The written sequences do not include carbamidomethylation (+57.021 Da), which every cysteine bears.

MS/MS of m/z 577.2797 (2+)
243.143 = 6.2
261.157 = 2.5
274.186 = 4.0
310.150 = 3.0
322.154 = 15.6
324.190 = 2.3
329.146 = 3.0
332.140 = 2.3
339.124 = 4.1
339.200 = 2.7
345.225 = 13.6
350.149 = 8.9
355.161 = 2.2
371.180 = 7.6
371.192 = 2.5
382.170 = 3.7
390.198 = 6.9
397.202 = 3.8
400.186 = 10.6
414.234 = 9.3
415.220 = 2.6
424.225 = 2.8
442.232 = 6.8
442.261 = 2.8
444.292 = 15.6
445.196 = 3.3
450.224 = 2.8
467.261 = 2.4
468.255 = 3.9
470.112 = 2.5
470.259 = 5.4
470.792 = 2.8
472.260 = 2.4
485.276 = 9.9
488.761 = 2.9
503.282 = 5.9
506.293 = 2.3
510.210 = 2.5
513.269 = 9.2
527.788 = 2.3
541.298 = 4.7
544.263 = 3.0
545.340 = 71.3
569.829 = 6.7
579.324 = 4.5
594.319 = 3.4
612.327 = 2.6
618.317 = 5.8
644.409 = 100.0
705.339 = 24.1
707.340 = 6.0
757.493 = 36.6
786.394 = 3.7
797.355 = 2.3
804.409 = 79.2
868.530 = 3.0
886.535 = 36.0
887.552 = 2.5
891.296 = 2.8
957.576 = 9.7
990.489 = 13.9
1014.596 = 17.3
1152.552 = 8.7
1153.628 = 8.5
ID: YWVSDLENK
Match confidence: 0.99
Mods: none
Share of listed intensity explained: 28%
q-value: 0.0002
Protein: Acyl-[acyl-carrier-protein] dehydrogenase MbtN (CCNA_00077, A0A0H3C2N9)
Species: Caulobacter vibrioides
Observed mass: 1152.545 Da
Fragment assignments: [(261.16, "y2"), (390.20, "y3"), (503.28, "y4"), (705.34, "y6"), (804.41, "y7"), (990.49, "y8"), (350.15, "b2"), (485.28, "y4-H2O"), (243.14, "y4-H2O++"), (786.39, "y7-H2O"), (332.14, "b2-H2O"), (322.15, "a2"), (415.22, "internal-VSDL"), (445.20, "internal-SDLE")]

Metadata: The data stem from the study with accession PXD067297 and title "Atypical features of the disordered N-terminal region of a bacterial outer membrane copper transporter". The sample comes from Caulobacter vibrioides NA1000. Experimental condition: strain: NA1000; medium: PYE. Digestion was done with trypsin. Instrument for these spectra: timsTOF Pro.